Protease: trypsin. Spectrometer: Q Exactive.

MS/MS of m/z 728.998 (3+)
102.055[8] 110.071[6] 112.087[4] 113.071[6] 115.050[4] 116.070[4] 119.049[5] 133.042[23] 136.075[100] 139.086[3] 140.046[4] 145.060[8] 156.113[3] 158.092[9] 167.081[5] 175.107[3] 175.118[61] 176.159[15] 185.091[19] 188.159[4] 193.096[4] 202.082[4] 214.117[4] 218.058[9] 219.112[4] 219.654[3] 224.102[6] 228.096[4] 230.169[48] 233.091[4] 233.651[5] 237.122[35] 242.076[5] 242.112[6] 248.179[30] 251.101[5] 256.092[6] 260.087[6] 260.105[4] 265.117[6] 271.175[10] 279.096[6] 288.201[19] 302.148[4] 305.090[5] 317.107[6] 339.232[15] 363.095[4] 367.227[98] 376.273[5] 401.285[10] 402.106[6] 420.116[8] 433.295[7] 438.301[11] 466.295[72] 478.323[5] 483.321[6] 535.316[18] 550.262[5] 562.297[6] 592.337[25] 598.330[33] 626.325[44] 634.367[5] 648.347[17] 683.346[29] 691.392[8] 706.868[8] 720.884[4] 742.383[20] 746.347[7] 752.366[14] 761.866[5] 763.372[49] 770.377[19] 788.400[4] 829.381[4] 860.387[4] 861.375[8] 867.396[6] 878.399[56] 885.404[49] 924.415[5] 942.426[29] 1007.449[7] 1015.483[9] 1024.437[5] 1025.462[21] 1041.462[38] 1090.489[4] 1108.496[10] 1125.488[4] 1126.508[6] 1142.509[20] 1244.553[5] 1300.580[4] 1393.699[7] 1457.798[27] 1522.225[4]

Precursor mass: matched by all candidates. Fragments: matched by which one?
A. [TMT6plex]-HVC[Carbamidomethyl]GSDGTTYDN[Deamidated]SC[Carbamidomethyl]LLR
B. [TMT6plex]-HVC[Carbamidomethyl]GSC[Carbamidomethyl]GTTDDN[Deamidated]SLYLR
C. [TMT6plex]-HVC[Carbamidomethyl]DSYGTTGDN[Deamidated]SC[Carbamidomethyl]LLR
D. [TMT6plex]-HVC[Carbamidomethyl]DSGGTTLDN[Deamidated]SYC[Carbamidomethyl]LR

Result: A, [TMT6plex]-HVC[Carbamidomethyl]GSDGTTYDN[Deamidated]SC[Carbamidomethyl]LLR.

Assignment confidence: secure
Matched peaks:
110.07 Imm-H
112.09 Imm-R-NH3
133.04 Imm-C(cam)
136.08 Imm-Y
145.06 internal-GS
158.09 y1-NH3
175.12 y1
218.06 internal-C[Carbamidomethyl]G
230.17 cleaved tag
233.65 b2++
237.12 internal-TY-CO
242.08 internal-GSD-H2O
251.10 internal-YD-CO
260.09 internal-GSD
260.11 internal-VC[Carbamidomethyl]
265.12 internal-TY
271.18 y2-NH3
279.10 internal-YD
288.20 y2
305.09 internal-C[Carbamidomethyl]GS
317.11 internal-GSDG
339.23 a1
363.10 internal-N[Deamidated]SC[Carbamidomethyl]
367.23 b1
401.29 y3
420.12 internal-C[Carbamidomethyl]GSD
438.30 a2
466.30 b2
598.33 a3
626.33 b3
648.35 y5
683.35 b4
742.38 a5
746.35 y6-NH3
752.37 b5-H2O
763.37 y6
770.38 b5
860.39 y7-H2O
861.38 y7-NH3
867.40 b6-H2O
878.40 y7
885.40 b6
924.42 b7-H2O
942.43 b7
1024.44 y8-NH3
1025.46 b8-H2O
1041.46 y8
1125.49 y9-NH3
1126.51 b9-H2O
1142.51 y9
1300.58 y11